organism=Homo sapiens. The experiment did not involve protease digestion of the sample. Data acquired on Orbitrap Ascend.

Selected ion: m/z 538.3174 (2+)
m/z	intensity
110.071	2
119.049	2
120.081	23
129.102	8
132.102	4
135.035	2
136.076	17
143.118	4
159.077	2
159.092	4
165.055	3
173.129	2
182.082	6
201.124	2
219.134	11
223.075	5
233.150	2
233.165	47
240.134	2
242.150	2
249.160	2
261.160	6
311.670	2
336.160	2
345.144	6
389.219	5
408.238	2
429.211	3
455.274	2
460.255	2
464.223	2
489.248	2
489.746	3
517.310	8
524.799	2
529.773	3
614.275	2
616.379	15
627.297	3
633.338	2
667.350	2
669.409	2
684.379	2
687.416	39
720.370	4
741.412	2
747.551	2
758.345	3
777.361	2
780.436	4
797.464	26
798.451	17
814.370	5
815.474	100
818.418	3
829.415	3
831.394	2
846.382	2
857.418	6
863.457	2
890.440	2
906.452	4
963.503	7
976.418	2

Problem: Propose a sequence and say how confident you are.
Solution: FIQAVRQTL
Confidence: very high

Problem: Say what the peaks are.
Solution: 120.081 is imm F | 132.102 is y1 | 233.150 is y2 | 233.165 is a2 | 242.150 is IQ internal | 261.160 is b2 | 389.219 is b3 | 408.238 is y7++ | 455.274 is QAVR internal | 460.255 is b4 | 517.310 is y4 | 616.379 is y5 | 669.409 is y6-H2O | 687.416 is y6 | 797.464 is y7-H2O | 798.451 is y7-NH3 | 815.474 is y7

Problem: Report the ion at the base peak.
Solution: It is y7 at m/z 815.474: the last 7 residues (QAVRQTL), charge 1+.

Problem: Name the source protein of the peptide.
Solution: Cancer-related nucleoside-triphosphatase (NTPCR, Q9BSD7), residues 125 to 133.

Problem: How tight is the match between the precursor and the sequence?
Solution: The theoretical m/z is 538.3166, which gives an error of +1.5 ppm.